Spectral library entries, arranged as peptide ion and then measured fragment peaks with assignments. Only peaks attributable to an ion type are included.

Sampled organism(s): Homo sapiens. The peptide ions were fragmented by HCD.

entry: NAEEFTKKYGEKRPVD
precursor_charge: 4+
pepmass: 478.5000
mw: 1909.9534
mz: [102.055,120.081,134.045,136.076,158.093,169.061,173.092,186.088,201.087,230.151,231.114,249.123,363.199,482.248,486.263,489.937,546.294,610.347,614.364,660.866,734.398,800.426,963.486,1091.579]
relInt: [5332,9999,1993,3922,3224,2272,2515,718,1480,2129,2160,1849,1010,1574,1993,2139,2943,2377,3358,2412,2020,4094,5068,709]
ann: ["imm. E","imm. F","y1","imm. Y","a2","b2-NH3","internal-AE-CO","b2","internal-AE","internal-TK","internal-FT-H2O","internal-FT","y6-H2O++","y8++","y4","y12+++","y9++","y10++","y5","y11++","y12++","y7","y8","y9"]
Certainty: 0.90

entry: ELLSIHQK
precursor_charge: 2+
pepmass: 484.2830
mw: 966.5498
mz: [110.072,129.103,147.113,173.129,201.124,215.140,225.124,243.135,251.151,257.162,258.145,266.126,275.172,306.678,363.220,379.209,394.219,395.206,412.231,425.240,451.269,466.240,475.276,525.317,595.325,612.349,725.433]
relInt: [1865,1293,481,1804,461,9999,1599,2937,1075,2522,3725,3781,2016,1025,1316,478,745,471,6713,979,1041,1755,1185,2085,1324,9750,5639]
ann: ["imm. H","y1-H2O","y1","internal-LS-CO","internal-LS","a2","b2-H2O","b2","internal-IH","y2-H2O","y2-NH3","internal-HQ","y2","y5++","y6++","internal-IHQ","y3-H2O","y3-NH3","y3","b4-H2O","internal-LSIH","internal-SIHQ","precursor-H2O++","y4","y5-NH3","y5","y6"]
Certainty: 0.99